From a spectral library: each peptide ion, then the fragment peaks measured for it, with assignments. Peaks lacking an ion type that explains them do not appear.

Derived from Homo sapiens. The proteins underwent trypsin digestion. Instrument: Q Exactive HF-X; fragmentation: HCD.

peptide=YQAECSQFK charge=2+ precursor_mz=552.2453
```text
- 84.045,5 = E-H2O immonium
- 84.081,11 = K-NH3 immonium
- 101.071,7 = Q immonium
- 102.055,5 = E immonium
- 120.080,7 = F immonium
- 129.102,23 = y1-H2O
- 130.086,4 = y1-NH3
- 136.075,100 = Y immonium
- 147.112,7 = y1
- 216.096,3 = internal SQ
- 275.101,7 = b2-NH3
- 292.128,18 = b2
- 294.178,5 = y2
- 405.210,3 = y3-NH3
- 461.704,7 = y8-H2O^2
- 509.267,3 = y4
- 612.274,6 = y5
- 741.317,5 = y6
- 812.358,28 = y7
- 923.389,7 = y8-NH3
```
Reliability: 99%